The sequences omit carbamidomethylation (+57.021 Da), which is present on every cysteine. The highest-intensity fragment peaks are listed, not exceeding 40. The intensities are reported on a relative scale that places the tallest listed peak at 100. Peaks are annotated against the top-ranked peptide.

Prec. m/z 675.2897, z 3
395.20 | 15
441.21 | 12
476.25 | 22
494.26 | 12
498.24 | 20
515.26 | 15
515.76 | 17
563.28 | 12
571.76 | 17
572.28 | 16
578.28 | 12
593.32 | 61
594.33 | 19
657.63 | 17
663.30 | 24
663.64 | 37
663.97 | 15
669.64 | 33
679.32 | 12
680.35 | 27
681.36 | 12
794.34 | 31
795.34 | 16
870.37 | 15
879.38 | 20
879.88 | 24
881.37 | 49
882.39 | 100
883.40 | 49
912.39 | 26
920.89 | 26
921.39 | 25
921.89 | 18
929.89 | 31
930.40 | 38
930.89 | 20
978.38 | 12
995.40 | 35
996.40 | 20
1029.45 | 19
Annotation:
y_4: 441.21
y_5: 578.28
y_6: 679.32
y_7: 794.34
y_8: 881.37
y_9: 995.40
y_9 2+: 498.24
y_10 2+: 571.76
b_3: 395.20
b_4: 494.26
b_5: 593.32
b_6: 680.35
b_8: 882.39
b_9: 1029.45
b_9 2+: 515.26
b_17 2+: 929.89
y_9-NH3: 978.38
b_4-H2O: 476.25
b_6-NH3: 663.30
b_17-H2O 2+: 920.89
b_16-H2O 2+ or y_16-H2O 2+: 870.37
b_16 2+ or y_16 2+: 879.38
precursor-H2O 3+: 669.64
b_5 isotope: 594.33
b_6 isotope: 681.36
y_7 isotope: 795.34
b_8 isotope: 883.40
y_9 isotope: 996.40
Proposed peptides:
#1 EHQVVSSDFNSDTHSSTF (confidence 99%)
Mods: none
Elemental formula: C85H122N24O34
Mass error: -4.1 ppm
Matched intensity: 74%
Backbone bonds with an ion: 12 of 17
Protein: Glyceraldehyde-3-phosphate dehydrogenase (GAPDH, P04406)
Residues: 278-295
Protein's organism: Homo sapiens

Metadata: The origin of the sample is Homo sapiens. Experimental condition: material: neural retina; clinical group: healthy (no visual impairment). Protease for the digest: chymotrypsin. These spectra were measured on timsTOF Pro 2. Fragment m/z values are accurate only to about 0.5.